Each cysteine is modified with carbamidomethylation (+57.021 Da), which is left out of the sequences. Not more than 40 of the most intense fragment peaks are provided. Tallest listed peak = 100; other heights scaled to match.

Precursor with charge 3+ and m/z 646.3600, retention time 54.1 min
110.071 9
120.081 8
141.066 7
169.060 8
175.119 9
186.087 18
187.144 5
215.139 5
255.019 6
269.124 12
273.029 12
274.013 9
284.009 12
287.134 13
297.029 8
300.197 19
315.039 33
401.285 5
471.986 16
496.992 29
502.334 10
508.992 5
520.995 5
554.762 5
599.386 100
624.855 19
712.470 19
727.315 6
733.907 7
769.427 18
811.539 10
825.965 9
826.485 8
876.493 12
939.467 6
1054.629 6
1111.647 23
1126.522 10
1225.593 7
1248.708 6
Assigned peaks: 110.071 -> immonium H, 120.081 -> immonium F, 169.060 -> b2-NH3, 175.119 -> y1, 186.087 -> b2, 187.144 -> internal TL-CO, 215.139 -> internal TL, 269.124 -> b3-H2O, 287.134 -> b3, 300.197 -> y5^2, 401.285 -> y3, 502.334 -> y4, 554.762 -> b11-H2O^2, 599.386 -> y5, 624.855 -> y11^2, 712.470 -> y6, 733.907 -> y13^2, 769.427 -> y14^2, 811.539 -> y7, 825.965 -> y15^2, 876.493 -> y16^2, 1054.629 -> y9, 1111.647 -> y10, 1126.522 -> b11, 1225.593 -> b12, 1248.708 -> y11
Candidates:
#1 ANTLAFAHGNEVIPTIIR [99%]
Modified residues: none
Chemical formula: C87H141N25O25
Mass error: +2.6 ppm
Protein match: Organic anion transporter 7 (SLC22A9, Q8IVM8)
Location: 449-466
Measured neutral mass: 1936.058 Da
Order not shown by the fragments: A1-N2, F6-A7, N10-E11

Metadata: Source organism: Homo sapiens. The spectra were recorded with HCD fragmentation.